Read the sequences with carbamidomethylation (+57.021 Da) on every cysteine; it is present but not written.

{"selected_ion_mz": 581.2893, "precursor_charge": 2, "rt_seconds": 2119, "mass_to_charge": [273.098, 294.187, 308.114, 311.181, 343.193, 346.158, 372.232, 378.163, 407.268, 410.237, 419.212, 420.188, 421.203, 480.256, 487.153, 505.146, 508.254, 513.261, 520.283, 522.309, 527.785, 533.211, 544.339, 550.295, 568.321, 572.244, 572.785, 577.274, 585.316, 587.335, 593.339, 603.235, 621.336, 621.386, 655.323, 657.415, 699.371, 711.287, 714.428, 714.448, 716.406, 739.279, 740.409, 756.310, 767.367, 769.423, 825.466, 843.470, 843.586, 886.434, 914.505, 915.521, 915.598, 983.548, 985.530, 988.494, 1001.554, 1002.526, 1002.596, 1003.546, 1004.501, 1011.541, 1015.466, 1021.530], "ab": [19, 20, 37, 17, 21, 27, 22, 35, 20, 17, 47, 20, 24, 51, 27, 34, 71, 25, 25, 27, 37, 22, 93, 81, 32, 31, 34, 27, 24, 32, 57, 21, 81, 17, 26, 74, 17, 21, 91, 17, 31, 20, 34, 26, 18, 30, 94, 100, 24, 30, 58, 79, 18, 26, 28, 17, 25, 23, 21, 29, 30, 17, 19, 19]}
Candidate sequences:
1. CSAEGIHLFK (confidence 99%)
PTMs: only the fixed ones | Formula: C51H80N14O15S | Calculated monoisotopic mass: 1160.5648 Da | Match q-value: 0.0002 | Protein: Hemopexin (hpxb, A0A8D0ARE1) | Residues: 404-413 | Measured neutral mass: 1160.564 Da | Order taken from the database: none
Labelled peaks: 294.187 [y2+]; 407.268 [y3+]; 544.339 [y4+]; 657.415 [y5+]; 714.428 [y6+]; 843.470 [y7+]; 914.505 [y8+]; 1001.554 [y9+]; 378.163 [b7++]; 1015.466 [b9+]; 825.466 [y7-H2O+]; 983.548 [y9-H2O+]; 487.153 [b5-H2O+]; 572.785 [p-NH3++]

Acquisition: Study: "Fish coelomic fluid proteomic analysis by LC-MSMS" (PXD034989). The peptides result from digestion with trypsin. The spectra were recorded on timsTOF Pro.